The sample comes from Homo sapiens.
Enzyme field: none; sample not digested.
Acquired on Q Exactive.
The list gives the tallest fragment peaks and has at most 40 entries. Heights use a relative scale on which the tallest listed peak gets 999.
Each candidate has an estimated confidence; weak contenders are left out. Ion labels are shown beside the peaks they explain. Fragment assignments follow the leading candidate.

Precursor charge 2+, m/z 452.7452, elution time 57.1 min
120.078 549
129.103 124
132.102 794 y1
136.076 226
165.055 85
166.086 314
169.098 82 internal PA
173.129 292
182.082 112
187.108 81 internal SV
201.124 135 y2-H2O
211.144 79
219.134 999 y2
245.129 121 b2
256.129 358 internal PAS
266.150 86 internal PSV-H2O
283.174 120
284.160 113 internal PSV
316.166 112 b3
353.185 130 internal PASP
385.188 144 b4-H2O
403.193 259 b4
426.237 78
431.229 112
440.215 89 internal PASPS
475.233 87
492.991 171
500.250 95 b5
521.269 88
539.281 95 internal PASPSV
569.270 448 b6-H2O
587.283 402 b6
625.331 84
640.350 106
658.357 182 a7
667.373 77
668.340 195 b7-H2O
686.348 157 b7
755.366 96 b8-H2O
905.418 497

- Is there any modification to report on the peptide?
  Negative.

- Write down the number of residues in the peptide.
  Length: 9 residues.

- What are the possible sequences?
  FPASPSVSL
Match probability: 95%

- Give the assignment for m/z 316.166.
  m/z 316.166 is b3: the first 3 residues (FPA), charge 1+.

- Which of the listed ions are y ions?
  y1 and y2.

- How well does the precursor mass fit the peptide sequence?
  Calculated m/z 452.7424 implies an error of +6.3 ppm.

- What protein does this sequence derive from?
  Kelch-like protein 25 (KLHL25, Q9H0H3), residues 403 to 411.